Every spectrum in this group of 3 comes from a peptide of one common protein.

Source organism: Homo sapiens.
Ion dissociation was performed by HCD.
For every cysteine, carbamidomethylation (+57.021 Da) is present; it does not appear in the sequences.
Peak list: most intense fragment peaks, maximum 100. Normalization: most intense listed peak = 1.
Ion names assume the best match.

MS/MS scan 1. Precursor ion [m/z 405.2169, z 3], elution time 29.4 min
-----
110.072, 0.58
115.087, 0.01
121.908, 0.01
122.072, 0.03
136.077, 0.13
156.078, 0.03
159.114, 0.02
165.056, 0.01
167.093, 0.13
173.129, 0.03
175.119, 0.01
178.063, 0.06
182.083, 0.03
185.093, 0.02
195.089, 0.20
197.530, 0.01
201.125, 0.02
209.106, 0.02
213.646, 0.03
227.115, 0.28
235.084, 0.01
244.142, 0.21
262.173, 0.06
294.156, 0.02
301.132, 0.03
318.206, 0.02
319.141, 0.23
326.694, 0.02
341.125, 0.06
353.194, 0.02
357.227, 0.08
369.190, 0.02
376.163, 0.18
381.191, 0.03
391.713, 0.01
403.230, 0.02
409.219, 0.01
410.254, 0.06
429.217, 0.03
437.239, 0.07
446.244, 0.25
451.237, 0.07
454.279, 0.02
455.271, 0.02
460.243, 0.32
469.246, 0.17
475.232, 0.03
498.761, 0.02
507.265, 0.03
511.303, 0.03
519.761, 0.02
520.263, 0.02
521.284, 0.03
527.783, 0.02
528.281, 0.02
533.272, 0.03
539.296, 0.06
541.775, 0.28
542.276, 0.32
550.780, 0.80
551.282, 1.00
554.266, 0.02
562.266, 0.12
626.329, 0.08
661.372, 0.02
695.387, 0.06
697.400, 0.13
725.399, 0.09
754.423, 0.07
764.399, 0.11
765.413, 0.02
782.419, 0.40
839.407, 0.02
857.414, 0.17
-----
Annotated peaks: {"imm. H": 110.072, "imm. Y": 136.077, "a2": 173.129, "y1": 182.083, "b2": 201.125, "int(VGH)": 294.156, "y2-18": 301.132, "y2": 319.141, "b6^2+": 326.694, "b3": 357.227, "y3": 376.163, "int(SVGH)": 381.191, "y8^2+": 429.217, "b4": 454.279, "y4": 475.232, "y9^2+": 507.265, "y10-18^2+": 541.775, "y10-18^2+ isotope": 542.276, "y10^2+": 550.780, "y10^2+ isotope": 551.282, "y5": 562.266, "y8-18": 839.407, "y8": 857.414}
Possible peptides: {"ISRPPTSVGHY": "99%"}

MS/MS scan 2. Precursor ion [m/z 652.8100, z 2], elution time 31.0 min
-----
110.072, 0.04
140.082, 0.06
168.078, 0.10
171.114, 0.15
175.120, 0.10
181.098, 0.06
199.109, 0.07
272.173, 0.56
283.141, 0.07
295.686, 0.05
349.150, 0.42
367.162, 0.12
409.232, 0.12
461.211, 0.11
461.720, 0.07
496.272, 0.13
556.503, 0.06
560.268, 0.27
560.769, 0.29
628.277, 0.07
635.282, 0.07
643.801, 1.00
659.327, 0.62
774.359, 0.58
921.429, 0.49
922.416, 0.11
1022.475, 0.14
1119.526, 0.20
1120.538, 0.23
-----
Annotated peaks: {"imm. H": 110.072, "b2-18": 168.078, "int(PT-28)": 171.114, "y1": 175.120, "int(PT-18)": 181.098, "int(PT)": 199.109, "y2": 272.173, "b3": 283.141, "b4-17": 367.162, "y3": 409.232, "y7^2+": 461.211, "y4": 496.272, "y9^2+": 560.268, "y9^2+ isotope": 560.769, "b6-18": 628.277, "parent-18^2+": 643.801, "y5": 659.327, "y6": 774.359, "y7": 921.429, "y8": 1022.475, "y9": 1119.526, "y9 isotope": 1120.538}
Possible peptides: {"QGPTFDYSHPR": "99%"}

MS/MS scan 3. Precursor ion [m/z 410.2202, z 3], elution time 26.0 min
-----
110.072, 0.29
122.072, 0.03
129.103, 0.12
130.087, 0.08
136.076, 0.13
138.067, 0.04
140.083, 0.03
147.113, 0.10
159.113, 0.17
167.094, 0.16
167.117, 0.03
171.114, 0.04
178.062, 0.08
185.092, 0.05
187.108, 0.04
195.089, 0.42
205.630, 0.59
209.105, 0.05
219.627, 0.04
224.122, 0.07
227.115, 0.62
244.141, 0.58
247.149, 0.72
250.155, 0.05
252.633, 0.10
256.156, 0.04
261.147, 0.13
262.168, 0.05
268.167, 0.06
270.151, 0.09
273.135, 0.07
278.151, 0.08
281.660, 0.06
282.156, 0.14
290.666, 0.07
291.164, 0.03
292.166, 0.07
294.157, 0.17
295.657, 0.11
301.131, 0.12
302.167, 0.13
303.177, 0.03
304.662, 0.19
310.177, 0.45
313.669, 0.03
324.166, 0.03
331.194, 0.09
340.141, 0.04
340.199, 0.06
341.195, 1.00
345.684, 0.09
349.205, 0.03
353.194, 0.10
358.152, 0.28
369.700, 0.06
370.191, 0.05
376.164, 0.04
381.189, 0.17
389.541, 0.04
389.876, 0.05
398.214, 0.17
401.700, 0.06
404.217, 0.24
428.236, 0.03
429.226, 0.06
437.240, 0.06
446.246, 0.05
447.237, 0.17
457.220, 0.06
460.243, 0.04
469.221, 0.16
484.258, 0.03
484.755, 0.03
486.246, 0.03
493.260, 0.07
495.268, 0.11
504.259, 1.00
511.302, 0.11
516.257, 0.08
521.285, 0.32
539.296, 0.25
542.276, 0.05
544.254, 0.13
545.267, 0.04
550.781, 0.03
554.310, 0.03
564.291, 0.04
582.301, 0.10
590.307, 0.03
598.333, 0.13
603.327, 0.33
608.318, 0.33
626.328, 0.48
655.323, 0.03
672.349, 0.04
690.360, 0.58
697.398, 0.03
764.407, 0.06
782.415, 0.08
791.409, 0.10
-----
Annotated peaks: {"imm. H": 110.072, "y1-18": 129.103, "y1-17": 130.087, "imm. Y": 136.076, "y1": 147.113, "int(SV-28)": 159.113, "int(GH-28)": 167.094, "int(SV)": 187.108, "int(GH)": 195.089, "b4^2+": 219.627, "y3^2+": 224.122, "b2-17": 227.115, "b2": 244.141, "y4^2+": 252.633, "b5-18^2+": 261.147, "b5^2+": 270.151, "int(HY-28)": 273.135, "y2-18": 292.166, "int(VGH)": 294.157, "int(HY)": 301.131, "y5^2+": 302.167, "b6-18^2+": 304.662, "y2": 310.177, "b6^2+": 313.669, "b3-17": 324.166, "b3": 341.195, "y6^2+": 345.684, "int(GHY)": 358.152, "int(SVGH)": 381.189, "parent-18^3+": 404.217, "y3-18": 429.226, "y3": 447.237, "int(VGHY)": 457.220, "b9^2+": 460.243, "y9-18^2+": 484.258, "y9-18^2+ isotope": 484.755, "y4-18": 486.246, "y9^2+": 493.260, "y4": 504.259, "a5": 511.302, "b5-18": 521.285, "b5": 539.296, "a6": 598.333, "y5": 603.327, "b6-18": 608.318, "b6": 626.328, "y6-18": 672.349, "y6": 690.360, "b8-18": 764.407, "b8": 782.415, "y7": 791.409}
Possible peptides: {"SRPPTSVGHYK": "99%"}

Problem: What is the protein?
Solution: Beta-1,4-galactosyltransferase 3 (B4GALT3, O60512).

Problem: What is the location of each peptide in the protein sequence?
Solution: QGPTFDYSHPR (42-52), ISRPPTSVGHY (276-286), SRPPTSVGHYK (277-287).

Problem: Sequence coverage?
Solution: Coverage = 23/393 residues = 6%.